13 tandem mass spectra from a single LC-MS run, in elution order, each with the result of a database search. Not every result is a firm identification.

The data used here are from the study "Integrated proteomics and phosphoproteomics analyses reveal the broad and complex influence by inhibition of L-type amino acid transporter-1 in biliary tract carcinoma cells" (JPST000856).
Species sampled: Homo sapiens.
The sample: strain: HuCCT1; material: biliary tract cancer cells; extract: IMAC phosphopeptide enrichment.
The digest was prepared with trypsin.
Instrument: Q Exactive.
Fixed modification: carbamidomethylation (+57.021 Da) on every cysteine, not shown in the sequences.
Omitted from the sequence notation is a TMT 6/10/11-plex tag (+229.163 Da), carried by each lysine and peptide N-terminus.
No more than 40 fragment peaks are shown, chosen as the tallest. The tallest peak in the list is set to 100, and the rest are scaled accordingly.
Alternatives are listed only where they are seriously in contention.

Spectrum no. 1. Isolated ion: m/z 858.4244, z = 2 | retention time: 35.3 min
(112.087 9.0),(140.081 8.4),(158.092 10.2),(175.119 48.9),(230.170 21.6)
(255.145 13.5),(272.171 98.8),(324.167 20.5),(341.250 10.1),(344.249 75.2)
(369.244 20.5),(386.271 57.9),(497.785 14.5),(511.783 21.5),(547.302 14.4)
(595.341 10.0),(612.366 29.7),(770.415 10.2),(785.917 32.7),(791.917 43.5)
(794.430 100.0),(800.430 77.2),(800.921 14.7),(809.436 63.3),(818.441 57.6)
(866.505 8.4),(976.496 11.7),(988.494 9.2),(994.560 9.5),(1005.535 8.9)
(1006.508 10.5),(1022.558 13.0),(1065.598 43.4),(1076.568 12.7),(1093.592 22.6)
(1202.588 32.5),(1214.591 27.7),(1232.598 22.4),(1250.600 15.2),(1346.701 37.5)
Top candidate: RPEGPGAQAPSS[Phospho]PR
ID confidence: strong
Explained peaks: R-NH3 immonium at 112.087, y1-NH3 at 158.092, y1 at 175.119, tag ion at 230.170, y2-NH3 at 255.145, y2 at 272.171, b1 at 386.271, b8(2+) at 511.783, b9(2+) at 547.302, b3-NH3 at 595.341, b3 at 612.366, precursor-H3PO4(2+) at 809.436, a8 at 994.560, b8-NH3 at 1005.535, y11-H3PO4 at 1006.508, b8 at 1022.558, a9 at 1065.598, b9-NH3 at 1076.568, b9 at 1093.592, y13-H3PO4 at 1232.598, b12-H3PO4 at 1346.701

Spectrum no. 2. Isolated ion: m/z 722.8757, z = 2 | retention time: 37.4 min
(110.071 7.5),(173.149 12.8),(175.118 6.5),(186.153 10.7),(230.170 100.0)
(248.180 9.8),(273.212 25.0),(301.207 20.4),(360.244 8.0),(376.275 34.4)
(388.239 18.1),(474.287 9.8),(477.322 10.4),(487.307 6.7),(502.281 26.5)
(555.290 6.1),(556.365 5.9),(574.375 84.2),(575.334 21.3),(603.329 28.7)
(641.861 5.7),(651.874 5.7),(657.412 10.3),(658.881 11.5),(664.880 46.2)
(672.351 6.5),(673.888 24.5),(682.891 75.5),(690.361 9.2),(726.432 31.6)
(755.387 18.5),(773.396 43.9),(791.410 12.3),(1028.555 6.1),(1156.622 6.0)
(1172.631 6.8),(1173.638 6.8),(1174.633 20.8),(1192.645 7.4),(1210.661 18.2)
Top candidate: ASNTST[Phospho]PTK
ID confidence: very strong
Explained peaks: tag ion at 230.170, a1 at 273.212, b1 at 301.207, a2 at 360.244, y1 at 376.275, b2 at 388.239, a3 at 474.287, y2 at 477.322, b3 at 502.281, y3-H2O at 556.365, y3 at 574.375, a4 at 575.334, b4 at 603.329, y4-H3PO4 at 657.412, b5-H2O at 672.351, precursor-H3PO4(2+) at 673.888, b5 at 690.361, y4 at 755.387, b6-H3PO4 at 773.396

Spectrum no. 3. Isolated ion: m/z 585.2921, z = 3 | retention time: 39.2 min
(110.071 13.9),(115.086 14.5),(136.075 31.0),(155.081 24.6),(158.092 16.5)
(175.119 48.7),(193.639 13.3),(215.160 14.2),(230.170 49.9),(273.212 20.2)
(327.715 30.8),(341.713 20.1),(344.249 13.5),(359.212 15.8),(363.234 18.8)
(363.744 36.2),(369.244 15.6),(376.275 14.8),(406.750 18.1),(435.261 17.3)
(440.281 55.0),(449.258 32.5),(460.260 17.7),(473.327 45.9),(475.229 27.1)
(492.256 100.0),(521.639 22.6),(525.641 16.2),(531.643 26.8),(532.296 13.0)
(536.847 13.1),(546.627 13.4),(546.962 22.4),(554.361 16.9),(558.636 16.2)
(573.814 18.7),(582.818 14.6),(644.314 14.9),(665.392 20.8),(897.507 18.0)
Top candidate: RAPQASGPS[Phospho]TPGYR
ID confidence: weak
Also possible: RAPQASGPST[Phospho]PGYR - weak
Explained peaks (best match): Y immonium at 136.075, internal-GP at 155.081, y1-NH3 at 158.092, y1 at 175.119, b1(2+) at 193.639, tag ion at 230.170, b4(2+) at 341.713, b2-NH3 at 440.281, b7(2+) at 449.258, y4-NH3 at 475.229, y4 at 492.256, b9-H3PO4(2+) at 532.296, b3 at 554.361, b10-H3PO4(2+) at 582.818, b4-NH3 at 665.392, b7 at 897.507

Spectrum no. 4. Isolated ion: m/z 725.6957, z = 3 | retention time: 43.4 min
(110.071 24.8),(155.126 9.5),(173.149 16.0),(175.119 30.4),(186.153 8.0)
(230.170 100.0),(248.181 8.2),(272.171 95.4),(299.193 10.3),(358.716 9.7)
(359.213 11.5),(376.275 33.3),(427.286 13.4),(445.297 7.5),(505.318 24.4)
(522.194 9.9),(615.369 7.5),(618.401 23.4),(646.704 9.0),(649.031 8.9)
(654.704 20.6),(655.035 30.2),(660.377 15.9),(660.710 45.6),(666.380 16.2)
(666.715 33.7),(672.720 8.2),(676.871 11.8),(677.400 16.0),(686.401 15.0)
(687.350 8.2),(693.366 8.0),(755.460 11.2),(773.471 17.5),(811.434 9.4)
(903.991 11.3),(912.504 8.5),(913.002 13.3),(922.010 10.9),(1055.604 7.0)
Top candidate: ESRRS[Phospho]LTNS[Phospho]HLEK
ID confidence: very weak
Also possible: ES[Phospho]RRSLTNS[Phospho]HLEK - very weak; ES[Phospho]RRS[Phospho]LTNSHLEK - very weak; ESRRSLT[Phospho]NS[Phospho]HLEK - very weak
Explained peaks (best match): H immonium at 110.071, tag ion at 230.170, b1 at 359.213, y1 at 376.275, y2 at 505.318, y3 at 618.401, y4 at 755.460

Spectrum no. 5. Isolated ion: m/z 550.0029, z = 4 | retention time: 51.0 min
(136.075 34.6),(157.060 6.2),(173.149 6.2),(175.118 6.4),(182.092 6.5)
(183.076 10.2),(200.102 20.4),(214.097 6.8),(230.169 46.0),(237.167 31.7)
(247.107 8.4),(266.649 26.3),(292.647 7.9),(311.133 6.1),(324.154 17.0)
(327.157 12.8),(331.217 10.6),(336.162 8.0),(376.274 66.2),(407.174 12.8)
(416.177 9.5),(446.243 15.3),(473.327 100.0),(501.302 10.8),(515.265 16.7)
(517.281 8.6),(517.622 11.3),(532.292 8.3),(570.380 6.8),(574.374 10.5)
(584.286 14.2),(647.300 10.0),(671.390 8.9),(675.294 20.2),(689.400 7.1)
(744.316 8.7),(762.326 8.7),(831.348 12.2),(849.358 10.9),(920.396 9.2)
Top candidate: TDS[Phospho]CSSAQAQYDTPK
ID confidence: moderate
Also possible: TDSCS[Phospho]SAQAQYDTPK - very weak; TDSCSS[Phospho]AQAQYDTPK - very weak
Explained peaks (best match): Y immonium at 136.075, internal-AQ at 200.102, tag ion at 230.169, y2(2+) at 237.167, b1 at 331.217, y1 at 376.274, b2 at 446.243, y2 at 473.327, b3-H3PO4 at 515.265, y7-H2O(2+) at 517.281, y3 at 574.374, y4-H2O at 671.390, b4-H3PO4 at 675.294, y4 at 689.400, b5-H3PO4 at 762.326, b6-H3PO4 at 849.358, b7-H3PO4 at 920.396

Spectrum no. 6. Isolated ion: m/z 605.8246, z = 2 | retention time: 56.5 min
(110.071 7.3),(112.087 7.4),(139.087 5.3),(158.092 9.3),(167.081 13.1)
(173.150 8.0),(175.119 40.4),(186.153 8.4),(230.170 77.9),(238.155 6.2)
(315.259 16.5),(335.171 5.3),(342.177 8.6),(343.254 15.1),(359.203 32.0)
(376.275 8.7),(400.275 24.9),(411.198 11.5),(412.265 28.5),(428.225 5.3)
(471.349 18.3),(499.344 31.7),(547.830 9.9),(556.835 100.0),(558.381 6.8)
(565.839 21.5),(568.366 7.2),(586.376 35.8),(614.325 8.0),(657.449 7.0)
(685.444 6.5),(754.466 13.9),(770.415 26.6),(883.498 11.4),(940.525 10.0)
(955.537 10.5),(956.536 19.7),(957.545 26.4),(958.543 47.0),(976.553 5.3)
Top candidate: LGVSVS[Phospho]PSR
ID confidence: very strong
Explained peaks: R-NH3 immonium at 112.087, y1-NH3 at 158.092, y1 at 175.119, tag ion at 230.170, a1 at 315.259, y3-NH3 at 342.177, b1 at 343.254, y3 at 359.203, b2 at 400.275, y4-H3PO4 at 428.225, a3 at 471.349, b3 at 499.344, precursor-H3PO4(2+) at 556.835, a4 at 558.381, b4-H2O at 568.366, b4 at 586.376, y6-H3PO4 at 614.325, a5 at 657.449, b5 at 685.444, b6-H3PO4 at 754.466, y8-H3PO4 at 770.415

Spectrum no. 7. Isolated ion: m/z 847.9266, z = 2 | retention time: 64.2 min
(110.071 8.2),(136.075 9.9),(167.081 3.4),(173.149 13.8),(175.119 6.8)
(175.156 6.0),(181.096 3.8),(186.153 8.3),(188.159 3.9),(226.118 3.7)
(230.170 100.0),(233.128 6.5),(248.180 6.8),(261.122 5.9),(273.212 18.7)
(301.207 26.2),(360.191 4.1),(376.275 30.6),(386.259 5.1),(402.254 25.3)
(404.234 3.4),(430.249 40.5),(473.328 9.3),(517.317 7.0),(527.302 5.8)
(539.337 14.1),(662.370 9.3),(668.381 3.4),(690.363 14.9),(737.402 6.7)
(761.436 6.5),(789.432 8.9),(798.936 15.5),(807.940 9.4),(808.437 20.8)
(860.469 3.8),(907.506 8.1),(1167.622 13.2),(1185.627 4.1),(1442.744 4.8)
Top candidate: AEPYVAS[Phospho]EYK
ID confidence: very strong
Explained peaks: Y immonium at 136.075, tag ion at 230.170, internal-PY-CO at 233.128, internal-PY at 261.122, a1 at 273.212, b1 at 301.207, internal-PYV at 360.191, y1 at 376.275, a2 at 402.254, b2 at 430.249, b3 at 527.302, y2 at 539.337, a4 at 662.370, y3 at 668.381, b4 at 690.363, y4-H3PO4 at 737.402, a5 at 761.436, b5 at 789.432, precursor-H3PO4(2+) at 798.936, y5-H3PO4 at 808.437, b6 at 860.469, y6-H3PO4 at 907.506, y8-H3PO4 at 1167.622

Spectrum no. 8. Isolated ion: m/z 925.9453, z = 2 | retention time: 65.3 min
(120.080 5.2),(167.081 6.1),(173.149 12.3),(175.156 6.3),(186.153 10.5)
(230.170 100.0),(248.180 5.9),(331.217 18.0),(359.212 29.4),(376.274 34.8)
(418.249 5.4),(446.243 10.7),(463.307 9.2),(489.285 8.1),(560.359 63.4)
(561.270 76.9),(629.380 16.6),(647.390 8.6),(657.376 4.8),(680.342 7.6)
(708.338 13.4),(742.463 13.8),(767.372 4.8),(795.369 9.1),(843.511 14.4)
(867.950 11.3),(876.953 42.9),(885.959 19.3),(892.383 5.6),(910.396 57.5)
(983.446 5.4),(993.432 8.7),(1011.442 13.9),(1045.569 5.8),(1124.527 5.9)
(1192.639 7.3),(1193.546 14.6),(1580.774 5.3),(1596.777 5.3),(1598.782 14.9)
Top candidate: ESDFSDTLS[Phospho]PSK
ID confidence: very strong
Explained peaks: F immonium at 120.080, tag ion at 230.170, a1 at 331.217, b1 at 359.212, y1 at 376.274, a2 at 418.249, b2 at 446.243, y2 at 463.307, y3 at 560.359, b3 at 561.270, y4-H3PO4 at 629.380, a4 at 680.342, b4 at 708.338, y5-H3PO4 at 742.463, a5 at 767.372, b5 at 795.369, y6-H3PO4 at 843.511, precursor-H3PO4(2+) at 876.953, b6-H2O at 892.383, b6 at 910.396, a7 at 983.446, b7-H2O at 993.432, b7 at 1011.442, y8-H3PO4 at 1045.569, b8 at 1124.527, y9-H3PO4 at 1192.639, b9-H3PO4 at 1193.546

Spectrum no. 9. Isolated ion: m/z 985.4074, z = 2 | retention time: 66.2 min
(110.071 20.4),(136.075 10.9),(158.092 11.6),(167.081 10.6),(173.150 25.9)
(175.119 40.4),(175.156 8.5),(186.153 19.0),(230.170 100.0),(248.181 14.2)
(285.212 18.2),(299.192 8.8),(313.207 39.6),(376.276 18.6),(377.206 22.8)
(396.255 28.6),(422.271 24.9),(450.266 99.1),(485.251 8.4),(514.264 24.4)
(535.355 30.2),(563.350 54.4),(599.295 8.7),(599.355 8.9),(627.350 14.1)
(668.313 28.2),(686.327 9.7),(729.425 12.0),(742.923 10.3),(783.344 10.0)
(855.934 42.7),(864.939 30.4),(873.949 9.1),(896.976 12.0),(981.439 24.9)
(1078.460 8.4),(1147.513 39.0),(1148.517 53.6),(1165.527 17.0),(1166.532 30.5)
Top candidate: M[Oxidation]HLPS[Phospho]PTDS[Phospho]NFYR
ID confidence: strong
Also possible: M[Oxidation]HLPS[Phospho]PT[Phospho]DSNFYR - very weak
Explained peaks (best match): H immonium at 110.071, Y immonium at 136.075, y1-NH3 at 158.092, y1 at 175.119, tag ion at 230.170, b1 at 377.206, b2-CH4SO at 450.266, y3 at 485.251, b2 at 514.264, b3-CH4SO at 563.350, y4 at 599.295, a3 at 599.355, b3 at 627.350, y5-H3PO4 at 668.313, y6-H3PO4 at 783.344, y8-H3PO4 at 981.439

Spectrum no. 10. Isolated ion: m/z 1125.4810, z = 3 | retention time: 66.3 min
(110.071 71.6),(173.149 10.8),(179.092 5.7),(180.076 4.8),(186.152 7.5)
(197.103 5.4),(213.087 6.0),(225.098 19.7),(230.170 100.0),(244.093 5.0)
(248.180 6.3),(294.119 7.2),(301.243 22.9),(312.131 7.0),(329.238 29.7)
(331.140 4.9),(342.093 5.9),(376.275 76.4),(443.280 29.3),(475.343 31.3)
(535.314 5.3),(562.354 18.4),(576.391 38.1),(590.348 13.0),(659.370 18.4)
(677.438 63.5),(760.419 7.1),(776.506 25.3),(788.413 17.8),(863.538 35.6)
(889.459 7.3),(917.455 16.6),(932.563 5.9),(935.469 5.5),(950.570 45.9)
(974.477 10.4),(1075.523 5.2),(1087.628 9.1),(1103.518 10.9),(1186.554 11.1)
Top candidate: VNFS[Phospho]EEGETEEDDQDS[Phospho]SHSSVTTVK
ID confidence: weak
Also possible: VNFS[Phospho]EEGET[Phospho]EEDDQDSSHSSVTTVK - very weak; VNFS[Phospho]EEGETEEDDQDSS[Phospho]HSSVTTVK - very weak
Explained peaks (best match): H immonium at 110.071, internal-SH-CO at 197.103, internal-SH at 225.098, tag ion at 230.170, internal-DQ at 244.093, internal-SHS-H2O at 294.119, a1 at 301.243, internal-SHS at 312.131, b1 at 329.238, y1 at 376.275, b2 at 443.280, y2 at 475.343, y8-H2O(2+) at 535.314, a3 at 562.354, y3 at 576.391, b3 at 590.348, b4-H3PO4 at 659.370, y4 at 677.438, y5 at 776.506, b5-H3PO4 at 788.413, y6 at 863.538, b6-H3PO4 at 917.455, y7-H2O at 932.563, y7 at 950.570, b7-H3PO4 at 974.477, y8 at 1087.628, b8-H3PO4 at 1103.518

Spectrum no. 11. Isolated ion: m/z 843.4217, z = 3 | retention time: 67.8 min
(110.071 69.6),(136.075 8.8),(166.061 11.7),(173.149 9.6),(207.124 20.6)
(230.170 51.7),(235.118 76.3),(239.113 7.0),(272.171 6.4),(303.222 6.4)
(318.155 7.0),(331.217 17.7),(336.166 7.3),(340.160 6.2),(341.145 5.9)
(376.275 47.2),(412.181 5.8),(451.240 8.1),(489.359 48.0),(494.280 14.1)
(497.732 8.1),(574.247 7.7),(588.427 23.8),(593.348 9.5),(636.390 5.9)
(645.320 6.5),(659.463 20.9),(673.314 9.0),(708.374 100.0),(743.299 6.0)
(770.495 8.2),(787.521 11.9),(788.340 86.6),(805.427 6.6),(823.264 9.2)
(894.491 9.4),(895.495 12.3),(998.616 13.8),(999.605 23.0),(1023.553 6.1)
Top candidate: TYVDPHT[Phospho]YEDPNQAVLK
ID confidence: moderate
Also possible: TYVDPHTY[Phospho]EDPNQAVLK - very weak
Explained peaks (best match): H immonium at 110.071, Y immonium at 136.075, internal-PH-CO at 207.124, tag ion at 230.170, internal-PH at 235.118, a1 at 303.222, b1 at 331.217, internal-PNQ at 340.160, y1 at 376.275, y2 at 489.359, b2 at 494.280, y3 at 588.427, b3 at 593.348, y4 at 659.463, b4 at 708.374, y5-NH3 at 770.495, y5 at 787.521, b5 at 805.427, internal-PHT[Phospho]YED at 823.264, y7 at 998.616

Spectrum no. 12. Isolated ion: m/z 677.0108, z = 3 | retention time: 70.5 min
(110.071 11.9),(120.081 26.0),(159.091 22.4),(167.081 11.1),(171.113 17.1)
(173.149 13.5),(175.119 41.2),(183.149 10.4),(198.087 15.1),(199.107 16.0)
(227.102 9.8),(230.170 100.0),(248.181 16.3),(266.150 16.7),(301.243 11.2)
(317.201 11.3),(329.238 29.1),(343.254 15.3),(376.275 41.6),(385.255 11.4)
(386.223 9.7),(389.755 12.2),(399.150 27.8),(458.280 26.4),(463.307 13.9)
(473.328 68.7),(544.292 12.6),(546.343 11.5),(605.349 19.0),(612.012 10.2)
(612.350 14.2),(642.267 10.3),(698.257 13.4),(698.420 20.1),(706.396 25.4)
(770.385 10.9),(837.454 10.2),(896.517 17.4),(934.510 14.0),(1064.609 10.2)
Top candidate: SS[Phospho]TGPEPPAPTPLLAER
ID confidence: moderate
Also possible: SST[Phospho]GPEPPAPTPLLAER - very weak
Explained peaks (best match): y1 at 175.119, tag ion at 230.170, b1 at 317.201, b2-H3PO4 at 386.223, b4-H3PO4 at 544.292, b4 at 642.267, y6 at 698.420, b6-H3PO4 at 770.385, y8 at 896.517, y10 at 1064.609

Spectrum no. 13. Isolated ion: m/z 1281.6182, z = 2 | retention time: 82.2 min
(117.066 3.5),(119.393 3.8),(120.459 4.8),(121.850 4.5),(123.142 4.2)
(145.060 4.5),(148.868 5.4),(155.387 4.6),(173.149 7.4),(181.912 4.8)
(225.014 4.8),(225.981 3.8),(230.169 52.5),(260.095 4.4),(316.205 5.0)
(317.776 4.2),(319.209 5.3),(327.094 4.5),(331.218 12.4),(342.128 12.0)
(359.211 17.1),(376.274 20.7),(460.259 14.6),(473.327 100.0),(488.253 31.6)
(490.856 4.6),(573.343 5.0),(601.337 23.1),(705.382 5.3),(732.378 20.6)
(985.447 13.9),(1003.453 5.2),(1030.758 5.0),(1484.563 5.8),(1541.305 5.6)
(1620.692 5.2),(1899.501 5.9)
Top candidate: EELMSS[Phospho]DLEETAGSTSIPK
ID confidence: very weak
Also possible: EELMS[Phospho]SDLEETAGSTSIPK - very weak; EELMSSDLEETAGS[Phospho]TSIPK - very weak; EELMSSDLEETAGSTS[Phospho]IPK - very weak
Explained peaks (best match): internal-GS-CO at 117.066, internal-GS at 145.060, tag ion at 230.169, a1 at 331.218, b1 at 359.211, y1 at 376.274, a2 at 460.259, y2 at 473.327, b2 at 488.253, a3 at 573.343, b3 at 601.337, b4 at 732.378, b7-H3PO4 at 1003.453